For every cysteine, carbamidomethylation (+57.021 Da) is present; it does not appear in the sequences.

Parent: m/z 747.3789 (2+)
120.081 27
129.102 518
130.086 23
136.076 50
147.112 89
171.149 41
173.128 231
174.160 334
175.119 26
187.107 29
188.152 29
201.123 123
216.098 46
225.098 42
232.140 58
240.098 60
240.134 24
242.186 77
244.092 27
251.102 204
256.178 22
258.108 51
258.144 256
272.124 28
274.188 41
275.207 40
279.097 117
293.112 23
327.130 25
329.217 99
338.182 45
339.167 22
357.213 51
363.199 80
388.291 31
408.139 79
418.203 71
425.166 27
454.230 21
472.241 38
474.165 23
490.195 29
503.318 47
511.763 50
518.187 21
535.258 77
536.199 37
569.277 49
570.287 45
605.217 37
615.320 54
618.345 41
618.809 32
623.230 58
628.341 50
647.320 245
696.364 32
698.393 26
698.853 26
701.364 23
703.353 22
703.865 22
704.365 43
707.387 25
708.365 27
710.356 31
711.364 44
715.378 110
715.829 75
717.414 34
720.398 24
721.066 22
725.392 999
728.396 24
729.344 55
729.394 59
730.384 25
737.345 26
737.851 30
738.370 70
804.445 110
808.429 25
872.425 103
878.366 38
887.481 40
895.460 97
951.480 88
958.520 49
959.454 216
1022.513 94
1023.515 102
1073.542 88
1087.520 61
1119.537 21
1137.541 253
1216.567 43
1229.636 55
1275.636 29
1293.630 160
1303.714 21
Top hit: SLGVDAM[Oxidation]SVDDLKK (99%)
Formula: C62H108N16O24S | Calculated monoisotopic mass: 1492.7443 Da | Mass error: -0.7 ppm | Intensity explained: 44% | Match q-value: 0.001 | Species: Candida albicans | Order not fixed by the main ion series: none
Assigned peaks:
  129.102 y1-H2O
  130.086 y1-NH3
  147.112 y1
  173.128 a2
  201.123 b2
  240.134 b3-H2O
  258.144 b3
  272.124 internal-GVD
  275.207 y2
  329.217 a4
  357.213 b4
  388.291 y3
  454.230 b5-H2O
  472.241 b5
  503.318 y4
  511.763 y9++
  569.277 y10++
  615.320 y12-CH4SO++
  618.345 y5
  618.809 y11++
  647.320 y12++
  703.865 y13++
  715.378 prec-CH4SO++
  717.414 y6
  738.370 prec-H2O++
  804.445 y7
  887.481 y8-CH4SO
  951.480 y8
  958.520 y9-CH4SO
  1022.513 y9
  1023.515 y9 M+1
  1073.542 y10-CH4SO
  1119.537 y10-H2O
  1137.541 y10
  1229.636 y12-CH4SO
  1293.630 y12

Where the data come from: Taxonomy: Candida albicans. Recorded for this sample: strain: SC5314; material: biofilm-derived extracellular vesicles; medium: RPMI 1640 with HEPES; time: 48 h biofilm growth. The proteins underwent trypsin digestion. Analysis was carried out on Q Exactive HF.